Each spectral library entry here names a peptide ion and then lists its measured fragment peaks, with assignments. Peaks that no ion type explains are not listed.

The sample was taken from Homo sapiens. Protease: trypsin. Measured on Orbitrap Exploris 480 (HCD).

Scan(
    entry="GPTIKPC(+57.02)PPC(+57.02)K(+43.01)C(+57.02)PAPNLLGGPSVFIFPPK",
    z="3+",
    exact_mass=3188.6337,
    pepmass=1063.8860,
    msms={
    120.081: (9, "imm F"),
    127.087: (11, "a2"),
    129.102: (16, "y1-18"),
    133.043: (6, "imm C(cam)"),
    147.113: (5, "y1"),
    184.108: (5, "internal PN-28"),
    212.103: (29, "internal PN"),
    238.120: (8, "b3-18"),
    244.166: (16, "y2"),
    256.129: (18, "b3"),
    258.091: (16, "internal PC(+57.02)"),
    323.207: (14, "y3-18"),
    325.187: (32, "internal PNL"),
    329.127: (13, "internal C(+57.02)PA"),
    341.218: (100, "y3"),
    351.203: (13, "b4-18"),
    369.213: (12, "b4"),
    380.195: (6, "internal PAPN"),
    386.188: (9, "internal KPC(+57.02)"),
    438.273: (6, "internal PNLL"),
    488.287: (21, "y4"),
    493.280: (7, "internal PAPNL"),
    748.441: (10, "y6"),
    754.391: (18, "b7"),
    791.953: (17, "y15(2+)"),
    792.452: (21, "y15(2+) 13C"),
    804.382: (10, "b14(2+)"),
    876.003: (5, "y17(2+)"),
    1031.594: (16, "y9"),
    1088.614: (18, "y10"),
    1108.529: (6, "b10"),
    1145.636: (79, "y11"),
    1258.721: (32, "y12"),
    1371.815: (9, "y13"),
    1439.662: (10, "b12"),
    1582.905: (30, "y15"),
    1583.898: (33, "y15 13C"),
    1607.747: (16, "b14"),
    1751.004: (7, "y17")
}
)
Estimated probability: 0.90

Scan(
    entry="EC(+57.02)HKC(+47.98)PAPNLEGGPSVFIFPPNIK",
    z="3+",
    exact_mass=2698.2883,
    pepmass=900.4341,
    msms={
    120.081: (10, "imm F"),
    147.113: (7, "y1"),
    212.103: (24, "internal GGP"),
    284.160: (5, "internal PSV"),
    309.156: (5, "internal PPN"),
    325.187: (13, "internal PNL"),
    380.193: (4, "internal PAPN"),
    417.156: (11, "internal HKC(+47.98)"),
    422.241: (6, "internal PPNI"),
    454.230: (11, "internal PNLE"),
    471.293: (10, "y4"),
    537.222: (5, "b4-18"),
    543.210: (4, "b9(2+)"),
    555.232: (5, "b4"),
    568.345: (100, "y5"),
    688.222: (5, "b5-18"),
    706.225: (5, "b5"),
    715.414: (39, "y6"),
    828.499: (14, "y7"),
    846.323: (8, "a7"),
    856.308: (21, "b7-18"),
    874.319: (24, "b7"),
    913.498: (10, "y17(2+)"),
    975.567: (35, "y8"),
    1074.637: (6, "y9"),
    1258.723: (14, "y11"),
    1315.748: (6, "y12"),
    1372.764: (17, "y13"),
    1501.805: (6, "y14")
}
)
Estimated probability: 0.90